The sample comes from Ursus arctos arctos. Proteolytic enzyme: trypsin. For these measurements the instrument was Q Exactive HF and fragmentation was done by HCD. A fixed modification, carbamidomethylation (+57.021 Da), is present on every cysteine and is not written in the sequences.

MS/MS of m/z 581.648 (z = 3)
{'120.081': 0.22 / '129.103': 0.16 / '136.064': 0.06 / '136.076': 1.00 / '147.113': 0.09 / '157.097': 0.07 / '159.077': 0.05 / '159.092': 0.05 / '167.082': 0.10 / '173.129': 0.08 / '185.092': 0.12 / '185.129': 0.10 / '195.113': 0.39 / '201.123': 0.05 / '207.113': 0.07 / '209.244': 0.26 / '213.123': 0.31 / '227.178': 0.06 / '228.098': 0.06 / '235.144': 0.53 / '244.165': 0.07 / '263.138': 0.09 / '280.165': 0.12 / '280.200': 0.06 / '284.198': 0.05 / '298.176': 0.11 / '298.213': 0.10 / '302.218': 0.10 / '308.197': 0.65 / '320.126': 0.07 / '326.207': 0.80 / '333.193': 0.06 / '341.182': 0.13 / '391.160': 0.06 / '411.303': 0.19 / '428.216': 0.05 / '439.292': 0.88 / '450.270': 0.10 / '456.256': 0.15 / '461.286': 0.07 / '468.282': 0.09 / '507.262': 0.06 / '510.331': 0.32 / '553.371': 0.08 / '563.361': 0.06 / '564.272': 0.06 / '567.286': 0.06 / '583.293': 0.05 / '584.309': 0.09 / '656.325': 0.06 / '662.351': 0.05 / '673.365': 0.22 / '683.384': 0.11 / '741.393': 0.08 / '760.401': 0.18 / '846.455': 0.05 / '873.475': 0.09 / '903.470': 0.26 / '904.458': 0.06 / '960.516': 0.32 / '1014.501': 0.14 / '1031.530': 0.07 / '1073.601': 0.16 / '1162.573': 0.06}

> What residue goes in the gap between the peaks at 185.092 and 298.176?
Taking the difference yields 113.084, in agreement with leucine or isoleucine (L/I), residue mass 113.084.

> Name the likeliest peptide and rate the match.
PSLLGLMQGYVQHATK
Confidence: 99%

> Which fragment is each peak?
y1-H2O 129.103 | imm Y 136.076 | y1 147.113 | a2 157.097 | b2-H2O 167.082 | b2 185.092 | b3-H2O 280.165 | internal LLG 284.198 | b3 298.176 | y6-H2O++ 333.193 | b5-H2O 450.270 | y4 456.256 | b5 468.282 | y9-H2O++ 507.262 | b6-H2O 563.361 | y5-NH3 567.286 | y5 584.309 | y6 683.384 | y7 846.455 | y8 903.470 | y9-NH3 1014.501 | y9 1031.530 | y10 1162.573

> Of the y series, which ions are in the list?
y1, y4, y5, y6, y7, y8, y9 and y10.

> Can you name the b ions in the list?
b2, b3 and b5.

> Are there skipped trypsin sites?
Zero missed sites.